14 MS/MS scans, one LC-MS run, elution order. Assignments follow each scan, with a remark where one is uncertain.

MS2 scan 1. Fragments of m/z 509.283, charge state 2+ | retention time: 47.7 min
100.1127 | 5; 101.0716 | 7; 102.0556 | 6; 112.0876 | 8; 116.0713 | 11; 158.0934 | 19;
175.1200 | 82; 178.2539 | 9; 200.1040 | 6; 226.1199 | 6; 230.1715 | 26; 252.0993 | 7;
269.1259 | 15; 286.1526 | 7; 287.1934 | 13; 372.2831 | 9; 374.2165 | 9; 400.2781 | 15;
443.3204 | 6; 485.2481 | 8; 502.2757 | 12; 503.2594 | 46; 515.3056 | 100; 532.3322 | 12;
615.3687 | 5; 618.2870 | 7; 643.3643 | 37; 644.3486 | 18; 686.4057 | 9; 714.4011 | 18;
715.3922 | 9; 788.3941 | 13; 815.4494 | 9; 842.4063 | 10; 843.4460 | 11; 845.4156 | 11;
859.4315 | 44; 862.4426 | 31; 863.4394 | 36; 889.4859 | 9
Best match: [+229.1629]-GLDQ[+0.9840]AQR - 0.95
PTMs: a TMT 6/10/11-plex tag on the N-terminus and deamidation on Q4
Bonds covered: 6 of 6
Peak labels: Q immonium = 101.0716, R-NH3 immonium = 112.0876, y1-NH3 = 158.0934, y1 = 175.1200, int. AQ = 200.1040, intact tag = 230.1715, y2-NH3 = 286.1526, b1 = 287.1934, a2 = 372.2831, y3 = 374.2165, b2 = 400.2781, y4-H2O = 485.2481, y4 = 503.2594, b3 = 515.3056, y5 = 618.2870, b4 = 644.3486, b5 = 715.3922, a6 = 815.4494, b6 = 843.4460

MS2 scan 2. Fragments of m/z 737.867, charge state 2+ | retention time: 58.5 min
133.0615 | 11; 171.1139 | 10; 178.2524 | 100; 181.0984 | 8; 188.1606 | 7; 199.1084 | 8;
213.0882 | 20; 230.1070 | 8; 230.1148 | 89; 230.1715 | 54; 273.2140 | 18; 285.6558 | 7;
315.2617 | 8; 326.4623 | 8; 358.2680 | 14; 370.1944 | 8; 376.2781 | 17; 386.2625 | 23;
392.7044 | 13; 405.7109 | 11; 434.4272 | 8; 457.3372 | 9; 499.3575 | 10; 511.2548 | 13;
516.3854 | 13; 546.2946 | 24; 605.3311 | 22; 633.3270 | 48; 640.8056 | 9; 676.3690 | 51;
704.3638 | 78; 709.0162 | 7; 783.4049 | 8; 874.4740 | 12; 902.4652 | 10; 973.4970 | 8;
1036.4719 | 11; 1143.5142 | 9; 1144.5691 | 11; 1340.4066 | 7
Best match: [+229.1629]-GVC[+57.0215]SAPTAGNTPN - 0.99
PTMs: a TMT 6/10/11-plex tag on the N-terminus and carbamidomethylation on C3
Bonds covered: 9 of 12
Peak labels: y1 = 133.0615, int. PT-CO = 171.1139, int. PT-H2O = 181.0984, int. PT = 199.1084, y2-NH3 = 213.0882, y2 = 230.1148, intact tag = 230.1715, a2 = 358.2680, b2 = 386.2625, b3 = 546.2946, a4 = 605.3311, b4 = 633.3270, a5 = 676.3690, b5 = 704.3638, b6-H2O = 783.4049, a7 = 874.4740, b7 = 902.4652, b8 = 973.4970, b10 = 1144.5691

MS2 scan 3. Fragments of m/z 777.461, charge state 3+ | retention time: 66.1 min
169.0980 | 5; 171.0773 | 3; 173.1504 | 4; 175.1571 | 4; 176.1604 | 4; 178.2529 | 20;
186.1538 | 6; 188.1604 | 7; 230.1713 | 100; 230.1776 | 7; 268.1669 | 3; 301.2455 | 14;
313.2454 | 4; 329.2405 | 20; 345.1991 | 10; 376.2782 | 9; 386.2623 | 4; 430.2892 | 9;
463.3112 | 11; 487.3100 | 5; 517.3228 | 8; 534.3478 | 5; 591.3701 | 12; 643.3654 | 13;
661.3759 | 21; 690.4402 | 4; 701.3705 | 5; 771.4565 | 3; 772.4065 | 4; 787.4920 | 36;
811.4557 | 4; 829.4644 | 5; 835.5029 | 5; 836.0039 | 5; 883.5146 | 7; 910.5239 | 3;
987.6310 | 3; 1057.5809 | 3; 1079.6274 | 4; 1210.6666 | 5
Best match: none found

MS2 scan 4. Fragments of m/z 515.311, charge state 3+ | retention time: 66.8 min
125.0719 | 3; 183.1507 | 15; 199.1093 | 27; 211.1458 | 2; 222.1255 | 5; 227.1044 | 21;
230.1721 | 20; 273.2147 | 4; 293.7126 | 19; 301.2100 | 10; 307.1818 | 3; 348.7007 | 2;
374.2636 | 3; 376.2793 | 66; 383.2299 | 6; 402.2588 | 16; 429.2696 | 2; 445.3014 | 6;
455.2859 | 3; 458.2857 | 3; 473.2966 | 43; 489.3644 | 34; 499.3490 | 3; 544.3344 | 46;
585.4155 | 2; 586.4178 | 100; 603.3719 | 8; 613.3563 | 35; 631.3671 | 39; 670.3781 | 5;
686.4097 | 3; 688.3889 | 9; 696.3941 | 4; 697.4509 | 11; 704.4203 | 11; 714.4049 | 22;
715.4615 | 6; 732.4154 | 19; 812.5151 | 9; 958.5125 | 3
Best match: [+229.1629]-ATAASTPEPIK[+229.1629] - 0.99
PTMs: a TMT 6/10/11-plex tag on the N-terminus and a TMT 6/10/11-plex tag on K11
Bonds covered: 10 of 10
Peak labels: int. PI-CO = 183.1507, int. TP = 199.1093, int. PI = 211.1458, int. PE = 227.1044, intact tag = 230.1721, a1 = 273.2147, y3++ = 293.7126, b1 = 301.2100, a2 = 374.2636, y1 = 376.2793, b2 = 402.2588, a3 = 445.3014, b3-H2O = 455.2859, b3 = 473.2966, y2 = 489.3644, b4 = 544.3344, y3 = 586.4178, a5 = 603.3719, b5-H2O = 613.3563, b5 = 631.3671, y4-H2O = 697.4509, a6 = 704.4203, b6-H2O = 714.4049, y4 = 715.4615, b6 = 732.4154, y5 = 812.5151, b8 = 958.5125

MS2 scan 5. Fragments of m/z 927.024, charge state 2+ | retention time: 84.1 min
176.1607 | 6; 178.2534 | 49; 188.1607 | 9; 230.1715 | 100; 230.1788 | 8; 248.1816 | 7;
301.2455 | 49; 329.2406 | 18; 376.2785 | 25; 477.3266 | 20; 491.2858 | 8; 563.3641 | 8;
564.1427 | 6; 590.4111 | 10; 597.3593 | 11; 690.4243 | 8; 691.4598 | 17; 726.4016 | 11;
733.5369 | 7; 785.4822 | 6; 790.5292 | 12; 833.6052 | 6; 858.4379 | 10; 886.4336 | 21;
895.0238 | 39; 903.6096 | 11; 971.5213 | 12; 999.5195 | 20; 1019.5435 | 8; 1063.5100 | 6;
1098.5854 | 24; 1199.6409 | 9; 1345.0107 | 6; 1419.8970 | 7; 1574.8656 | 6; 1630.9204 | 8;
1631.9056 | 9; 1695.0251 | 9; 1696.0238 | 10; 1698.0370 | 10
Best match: [+229.1629]-VM[+15.9949]GQEC[+57.0215]IVTITK[+229.1629] - 0.99
PTMs: a TMT 6/10/11-plex tag on the N-terminus, oxidation on M2, carbamidomethylation on C6 and a TMT 6/10/11-plex tag on K12
Bonds covered: 7 of 11
Peak labels: intact tag = 230.1715, a1 = 301.2455, b1 = 329.2406, y1 = 376.2785, y2 = 477.3266, y3 = 590.4111, b4-CH4SO = 597.3593, y4 = 691.4598, b5-CH4SO = 726.4016, y5 = 790.5292, b6-CH4SO = 886.4336, p-CH4SO++ = 895.0238, y6 = 903.6096, b7-CH4SO = 999.5195, b7 = 1063.5100, b8-CH4SO = 1098.5854, b9-CH4SO = 1199.6409

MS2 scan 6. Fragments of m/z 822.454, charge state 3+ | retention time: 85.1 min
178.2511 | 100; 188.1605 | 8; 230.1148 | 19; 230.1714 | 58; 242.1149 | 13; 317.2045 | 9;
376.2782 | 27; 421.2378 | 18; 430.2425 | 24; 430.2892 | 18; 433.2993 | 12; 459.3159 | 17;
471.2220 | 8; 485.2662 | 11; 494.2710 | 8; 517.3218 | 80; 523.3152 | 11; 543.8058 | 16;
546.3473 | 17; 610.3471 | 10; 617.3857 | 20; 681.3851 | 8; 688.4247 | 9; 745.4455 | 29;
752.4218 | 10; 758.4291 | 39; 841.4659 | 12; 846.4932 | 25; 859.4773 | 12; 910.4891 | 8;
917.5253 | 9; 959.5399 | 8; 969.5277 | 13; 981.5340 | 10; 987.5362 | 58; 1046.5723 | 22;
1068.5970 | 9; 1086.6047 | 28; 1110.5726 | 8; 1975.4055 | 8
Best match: [+229.1629]-SLSP[+15.9949]QTQVIGVEATGAASM[+15.9949]K[+229.1629] - 0.75
Peak labels: int. QT = 230.1148, intact tag = 230.1714, int. P[+15.9949]Q = 242.1149, b1 = 317.2045, y1 = 376.2782, b2 = 430.2892, y2-CH4SO = 459.3159, int. P[+15.9949]QTQ = 471.2220, b3 = 517.3218, y2 = 523.3152, y3-CH4SO = 546.3473, y3 = 610.3471, y4-CH4SO = 617.3857, y4 = 681.3851, y5-CH4SO = 688.4247, y6-CH4SO = 745.4455, y5 = 752.4218, b5 = 758.4291, b6-H2O = 841.4659, y7-CH4SO = 846.4932, b6 = 859.4773, y7 = 910.4891, y8-CH4SO = 917.5253, a7 = 959.5399, b7-H2O = 969.5277, y8 = 981.5340, b7 = 987.5362, y9-CH4SO = 1046.5723, b8-H2O = 1068.5970, b8 = 1086.6047, y9 = 1110.5726

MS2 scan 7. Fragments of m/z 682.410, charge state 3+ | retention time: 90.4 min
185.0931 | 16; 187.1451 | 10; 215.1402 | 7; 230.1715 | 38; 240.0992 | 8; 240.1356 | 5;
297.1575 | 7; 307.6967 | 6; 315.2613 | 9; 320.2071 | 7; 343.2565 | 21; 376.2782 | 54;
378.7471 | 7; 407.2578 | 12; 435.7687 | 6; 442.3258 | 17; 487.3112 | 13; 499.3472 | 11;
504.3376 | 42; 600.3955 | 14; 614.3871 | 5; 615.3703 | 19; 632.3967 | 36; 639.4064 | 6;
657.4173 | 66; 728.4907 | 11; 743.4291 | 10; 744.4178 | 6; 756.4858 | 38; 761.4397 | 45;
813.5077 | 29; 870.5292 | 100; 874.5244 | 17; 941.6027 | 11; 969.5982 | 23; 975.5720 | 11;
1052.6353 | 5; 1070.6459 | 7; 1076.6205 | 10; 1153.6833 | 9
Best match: [+229.1629]-IVGTGVGGVTTLEQQK[+229.1629] - 0.99
PTMs: a TMT 6/10/11-plex tag on the N-terminus and a TMT 6/10/11-plex tag on K16
Bonds covered: 15 of 15
Peak labels: int. TL-CO = 187.1451, int. TL = 215.1402, intact tag = 230.1715, a1 = 315.2613, b1 = 343.2565, y1 = 376.2782, b2 = 442.3258, y2-NH3 = 487.3112, b3 = 499.3472, y2 = 504.3376, b4 = 600.3955, y3-H2O = 614.3871, y3-NH3 = 615.3703, y3 = 632.3967, b5-H2O = 639.4064, b5 = 657.4173, a6 = 728.4907, y4-H2O = 743.4291, y4-NH3 = 744.4178, b6 = 756.4858, y4 = 761.4397, b7 = 813.5077, b8 = 870.5292, y5 = 874.5244, a9 = 941.6027, b9 = 969.5982, y6 = 975.5720, b10-H2O = 1052.6353, b10 = 1070.6459, y7 = 1076.6205, b11-H2O = 1153.6833

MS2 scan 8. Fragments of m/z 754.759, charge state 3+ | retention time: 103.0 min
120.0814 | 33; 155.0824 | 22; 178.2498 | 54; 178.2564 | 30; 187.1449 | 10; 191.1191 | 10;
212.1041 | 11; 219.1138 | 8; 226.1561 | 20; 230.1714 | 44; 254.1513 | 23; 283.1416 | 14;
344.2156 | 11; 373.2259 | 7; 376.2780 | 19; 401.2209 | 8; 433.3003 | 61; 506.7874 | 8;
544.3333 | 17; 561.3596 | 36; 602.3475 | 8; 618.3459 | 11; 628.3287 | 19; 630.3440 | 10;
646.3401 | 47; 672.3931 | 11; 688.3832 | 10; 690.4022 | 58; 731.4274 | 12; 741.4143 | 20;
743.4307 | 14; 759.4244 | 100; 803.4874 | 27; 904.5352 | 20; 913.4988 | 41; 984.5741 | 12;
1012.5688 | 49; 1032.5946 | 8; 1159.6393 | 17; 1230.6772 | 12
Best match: unidentified

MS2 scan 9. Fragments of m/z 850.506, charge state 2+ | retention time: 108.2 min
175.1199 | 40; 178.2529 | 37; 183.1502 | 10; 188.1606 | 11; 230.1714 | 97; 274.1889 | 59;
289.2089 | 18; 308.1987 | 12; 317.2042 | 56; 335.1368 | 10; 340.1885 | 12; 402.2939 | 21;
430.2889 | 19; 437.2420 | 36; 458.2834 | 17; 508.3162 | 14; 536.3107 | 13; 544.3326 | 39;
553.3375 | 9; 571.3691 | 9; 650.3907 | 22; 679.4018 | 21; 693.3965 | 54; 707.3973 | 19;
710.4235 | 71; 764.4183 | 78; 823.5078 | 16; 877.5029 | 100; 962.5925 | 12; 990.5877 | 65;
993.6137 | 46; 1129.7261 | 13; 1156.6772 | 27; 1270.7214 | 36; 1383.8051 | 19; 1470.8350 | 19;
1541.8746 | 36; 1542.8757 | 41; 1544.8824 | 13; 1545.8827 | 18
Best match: [+229.1629]-SINYGLLPPLEVR - 0.99
PTMs: a TMT 6/10/11-plex tag on the N-terminus
Bonds covered: 9 of 12
Peak labels: y1 = 175.1199, intact tag = 230.1714, y2 = 274.1889, a1 = 289.2089, int. LPP = 308.1987, b1 = 317.2042, int. NYG = 335.1368, int. PLE = 340.1885, a2 = 402.2939, b2 = 430.2889, int. PPLE = 437.2420, int. PPLEV = 536.3107, b3 = 544.3326, a4 = 679.4018, y6-NH3 = 693.3965, b4 = 707.3973, y6 = 710.4235, b5 = 764.4183, y7 = 823.5078, b6 = 877.5029, a7 = 962.5925, b7 = 990.5877, y9 = 993.6137, y10 = 1156.6772, y11 = 1270.7214, y12 = 1383.8051

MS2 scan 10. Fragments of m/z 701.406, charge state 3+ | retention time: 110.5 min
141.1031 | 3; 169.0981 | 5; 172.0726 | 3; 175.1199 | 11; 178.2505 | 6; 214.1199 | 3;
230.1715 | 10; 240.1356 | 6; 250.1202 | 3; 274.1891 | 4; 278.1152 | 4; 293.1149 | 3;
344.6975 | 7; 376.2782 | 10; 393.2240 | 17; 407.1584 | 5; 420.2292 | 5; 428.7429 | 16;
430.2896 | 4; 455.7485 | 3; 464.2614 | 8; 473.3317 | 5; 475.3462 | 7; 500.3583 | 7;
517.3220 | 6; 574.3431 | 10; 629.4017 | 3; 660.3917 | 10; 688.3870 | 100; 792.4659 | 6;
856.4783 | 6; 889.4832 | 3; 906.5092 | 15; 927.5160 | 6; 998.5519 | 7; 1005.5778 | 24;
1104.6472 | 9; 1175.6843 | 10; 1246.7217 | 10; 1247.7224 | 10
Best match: unassigned

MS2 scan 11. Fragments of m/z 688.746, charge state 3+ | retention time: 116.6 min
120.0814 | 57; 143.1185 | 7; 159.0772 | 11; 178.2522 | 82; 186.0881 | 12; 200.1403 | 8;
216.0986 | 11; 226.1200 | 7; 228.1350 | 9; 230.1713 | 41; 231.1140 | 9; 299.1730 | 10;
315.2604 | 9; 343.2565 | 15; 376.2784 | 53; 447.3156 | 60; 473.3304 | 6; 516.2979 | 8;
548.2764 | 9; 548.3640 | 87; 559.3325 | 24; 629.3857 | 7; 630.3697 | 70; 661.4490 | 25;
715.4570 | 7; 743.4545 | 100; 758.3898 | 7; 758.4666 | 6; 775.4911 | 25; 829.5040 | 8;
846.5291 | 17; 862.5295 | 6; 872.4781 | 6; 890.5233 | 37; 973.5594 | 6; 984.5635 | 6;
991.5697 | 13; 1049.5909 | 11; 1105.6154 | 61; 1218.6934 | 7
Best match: [+229.1629]-ISQ[+0.9840]ALFTGGIANLTAK[+229.1629] - 0.98
PTMs: a TMT 6/10/11-plex tag on the N-terminus, deamidation on Q3 and a TMT 6/10/11-plex tag on K16
Bonds covered: 13 of 15
Peak labels: F immonium = 120.0814, int. TG = 159.0772, int. AN = 186.0881, int. NL-CO = 200.1403, int. TGG = 216.0986, int. NL = 228.1350, intact tag = 230.1713, int. IAN = 299.1730, a1 = 315.2604, b1 = 343.2565, y1 = 376.2784, y2 = 447.3156, y3 = 548.3640, b3 = 559.3325, b4 = 630.3697, y4 = 661.4490, a5 = 715.4570, b5 = 743.4545, y5-NH3 = 758.4666, y5 = 775.4911, y6-NH3 = 829.5040, y6 = 846.5291, a6 = 862.5295, b6 = 890.5233, b7-H2O = 973.5594, b7 = 991.5697, b9 = 1105.6154, b10 = 1218.6934

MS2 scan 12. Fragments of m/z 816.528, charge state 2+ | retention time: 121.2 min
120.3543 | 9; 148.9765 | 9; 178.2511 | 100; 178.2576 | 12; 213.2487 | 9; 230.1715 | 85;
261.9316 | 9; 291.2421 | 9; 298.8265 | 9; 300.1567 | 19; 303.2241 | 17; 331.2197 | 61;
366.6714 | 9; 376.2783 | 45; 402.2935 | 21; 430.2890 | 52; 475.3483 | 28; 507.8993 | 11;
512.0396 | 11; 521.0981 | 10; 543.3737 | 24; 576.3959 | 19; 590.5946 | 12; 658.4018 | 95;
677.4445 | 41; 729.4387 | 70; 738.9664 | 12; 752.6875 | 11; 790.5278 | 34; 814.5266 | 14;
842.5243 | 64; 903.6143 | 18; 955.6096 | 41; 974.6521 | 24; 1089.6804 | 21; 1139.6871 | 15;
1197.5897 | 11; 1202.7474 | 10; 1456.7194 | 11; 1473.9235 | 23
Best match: [+229.1629]-TVIDALLTTVK[+229.1629] - 0.99
PTMs: a TMT 6/10/11-plex tag on the N-terminus and a TMT 6/10/11-plex tag on K11
Bonds covered: 10 of 10
Peak labels: intact tag = 230.1715, int. IDA = 300.1567, a1 = 303.2241, b1 = 331.2197, y1 = 376.2783, a2 = 402.2935, b2 = 430.2890, y2 = 475.3483, b3 = 543.3737, y3 = 576.3959, b4 = 658.4018, y4 = 677.4445, b5 = 729.4387, y5 = 790.5278, a6 = 814.5266, b6 = 842.5243, y6 = 903.6143, b7 = 955.6096, y7 = 974.6521, y8 = 1089.6804, b9-H2O = 1139.6871

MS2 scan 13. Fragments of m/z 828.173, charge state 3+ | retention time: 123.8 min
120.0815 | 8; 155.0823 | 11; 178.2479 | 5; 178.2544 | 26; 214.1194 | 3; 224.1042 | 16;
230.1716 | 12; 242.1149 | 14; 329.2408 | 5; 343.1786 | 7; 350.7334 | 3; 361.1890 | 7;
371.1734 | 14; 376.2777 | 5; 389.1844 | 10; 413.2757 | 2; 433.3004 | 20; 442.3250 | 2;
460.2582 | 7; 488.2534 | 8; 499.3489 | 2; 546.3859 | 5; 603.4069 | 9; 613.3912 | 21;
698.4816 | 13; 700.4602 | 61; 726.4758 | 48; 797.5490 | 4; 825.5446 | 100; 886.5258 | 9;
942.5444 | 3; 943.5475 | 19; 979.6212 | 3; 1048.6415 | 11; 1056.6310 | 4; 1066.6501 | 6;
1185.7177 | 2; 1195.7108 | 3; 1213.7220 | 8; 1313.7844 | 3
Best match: [+229.1629]-VLGGGIVPGSFVLLGGEPGIGK[+229.1629] selected as M+1 - 0.99
PTMs: a TMT 6/10/11-plex tag on the N-terminus and a TMT 6/10/11-plex tag on K22
Bonds covered: 17 of 21
Peak labels: F immonium = 120.0815, int. PG = 155.0823, int. PGS-H2O = 224.1042, intact tag = 230.1716, int. PGS = 242.1149, b1 = 329.2408, y5++ = 350.7334, y1 = 376.2777, int. PGSF = 389.1844, y2 = 433.3004, b2 = 442.3250, int. PGSFV = 488.2534, b3 = 499.3489, y3 = 546.3859, y4 = 603.4069, b5 = 613.3912, a6 = 698.4816, y5 = 700.4602, b6 = 726.4758, a7 = 797.5490, b7 = 825.5446, y7 = 886.5258, y8 = 943.5475, b9 = 979.6212, b10-H2O = 1048.6415, y9 = 1056.6310, b10 = 1066.6501, b11-H2O = 1195.7108, b11 = 1213.7220

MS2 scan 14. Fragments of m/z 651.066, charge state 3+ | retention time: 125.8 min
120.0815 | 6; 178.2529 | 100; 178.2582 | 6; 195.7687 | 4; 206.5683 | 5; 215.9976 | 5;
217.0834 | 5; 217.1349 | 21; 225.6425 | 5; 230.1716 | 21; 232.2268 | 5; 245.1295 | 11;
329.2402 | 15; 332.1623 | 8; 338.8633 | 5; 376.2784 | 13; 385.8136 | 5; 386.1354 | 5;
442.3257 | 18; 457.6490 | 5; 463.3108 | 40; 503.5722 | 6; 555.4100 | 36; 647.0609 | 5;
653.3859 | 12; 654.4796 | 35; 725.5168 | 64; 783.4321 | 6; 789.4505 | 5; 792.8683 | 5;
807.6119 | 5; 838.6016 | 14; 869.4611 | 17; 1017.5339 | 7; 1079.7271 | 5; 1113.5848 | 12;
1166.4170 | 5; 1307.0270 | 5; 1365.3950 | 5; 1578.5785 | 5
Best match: [+229.1629]-VLLVAIPFSEW[+3.9949]SK[+229.1629] - 0.90
PTMs: a TMT 6/10/11-plex tag on the N-terminus, oxidation to kynurenine on W11 and a TMT 6/10/11-plex tag on K13
Bonds covered: 10 of 12
Peak labels: F immonium = 120.0815, int. SE = 217.0834, int. PF-CO = 217.1349, intact tag = 230.1716, int. PF = 245.1295, b1 = 329.2402, int. PFS = 332.1623, y1 = 376.2784, b2 = 442.3257, y2 = 463.3108, b3 = 555.4100, y3 = 653.3859, b4 = 654.4796, b5 = 725.5168, b6 = 838.6016, y5 = 869.4611, y7 = 1113.5848

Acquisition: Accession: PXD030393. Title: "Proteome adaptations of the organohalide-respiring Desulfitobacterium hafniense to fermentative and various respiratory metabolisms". The sample was sourced from Desulfitobacterium hafniense DCB-2. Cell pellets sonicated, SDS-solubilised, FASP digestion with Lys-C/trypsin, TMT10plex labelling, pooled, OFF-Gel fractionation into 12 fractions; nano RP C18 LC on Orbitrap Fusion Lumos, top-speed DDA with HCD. Sample details: strain: DCB-2; material: cells; extract: OFF-Gel peptide fraction; fraction: 07. Digestion: trypsin. Precursors were fragmented using HCD; instrument: Orbitrap Fusion Lumos.